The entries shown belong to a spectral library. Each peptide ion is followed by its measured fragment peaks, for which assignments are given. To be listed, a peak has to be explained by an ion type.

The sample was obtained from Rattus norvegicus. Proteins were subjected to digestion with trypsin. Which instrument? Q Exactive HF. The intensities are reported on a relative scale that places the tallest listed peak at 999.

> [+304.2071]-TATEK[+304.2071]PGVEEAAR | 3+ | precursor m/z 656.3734
158.09;18 = y1-NH3
175.12;88 = y1
305.21;37 = intact tag
317.19;58 = y3
406.26;37 = b1
446.24;50 = y4
477.30;20 = b2
575.28;18 = y5
578.35;18 = b3
707.39;42 = b4
731.37;25 = y7
811.39;20 = y8-NH3
828.42;255 = y8
1111.70;24 = a5
1139.69;137 = b5
1260.72;56 = y9
1293.76;24 = b7
1389.77;24 = y10
1392.83;30 = b8
1490.81;52 = y11
1521.88;43 = b9
1561.85;73 = y12
1650.92;56 = b10
1721.95;31 = b11
1967.10;999 = prec
Certainty: 99%